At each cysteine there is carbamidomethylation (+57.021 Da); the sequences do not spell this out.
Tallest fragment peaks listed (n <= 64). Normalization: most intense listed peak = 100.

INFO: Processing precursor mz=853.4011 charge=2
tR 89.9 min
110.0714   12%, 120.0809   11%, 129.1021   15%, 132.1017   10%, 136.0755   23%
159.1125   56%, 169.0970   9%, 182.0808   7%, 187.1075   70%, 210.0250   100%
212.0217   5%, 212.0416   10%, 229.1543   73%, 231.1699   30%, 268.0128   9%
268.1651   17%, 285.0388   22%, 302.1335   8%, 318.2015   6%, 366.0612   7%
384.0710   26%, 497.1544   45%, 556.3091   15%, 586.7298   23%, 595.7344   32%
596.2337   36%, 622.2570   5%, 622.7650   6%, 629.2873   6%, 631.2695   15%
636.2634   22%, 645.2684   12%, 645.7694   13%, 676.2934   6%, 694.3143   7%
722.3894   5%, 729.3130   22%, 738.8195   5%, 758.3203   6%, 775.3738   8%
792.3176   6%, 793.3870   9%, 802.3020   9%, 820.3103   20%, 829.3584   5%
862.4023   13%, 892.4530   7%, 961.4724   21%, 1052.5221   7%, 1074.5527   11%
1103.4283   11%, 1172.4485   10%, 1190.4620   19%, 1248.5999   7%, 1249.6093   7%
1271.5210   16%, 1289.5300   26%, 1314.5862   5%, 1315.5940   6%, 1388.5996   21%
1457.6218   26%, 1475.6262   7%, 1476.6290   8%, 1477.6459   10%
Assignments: y1 +L (132.1017) | y2 +P (229.1543) | b5 (629.2873) | b6 +E (758.3203) | b7 +A (829.3584) | b12 (1314.5862) | b13 +Y (1477.6459) | immonium H (110.0714) | immonium F (120.0809) | immonium Y (136.0755) | b12 13C (1315.5940)
Assignment: HCAFLEATQQAGYPL
Match confidence: fairly high
Matched intensity: 15% | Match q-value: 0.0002 | Protein match: Choline dehydrogenase, mitochondrial (CHDH, Q8NE62) | Location: 199-213 | Species: Homo sapiens | Precursor neutral mass: 1704.788 Da | Stretches of unproven order: H1-L5, T8-G12

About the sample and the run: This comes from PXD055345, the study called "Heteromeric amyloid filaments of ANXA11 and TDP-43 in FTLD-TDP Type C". Sample species: Homo sapiens. Sample details: material: prefrontal cortex, sarkosyl-insoluble filament extract; clinical group: FTLD-TDP type C; extract: sarkosyl-insoluble, chymotrypsin digest; fraction: 4. Protease: chymotrypsin. Peptides were fragmented with HCD and the spectra were recorded on Q Exactive Plus.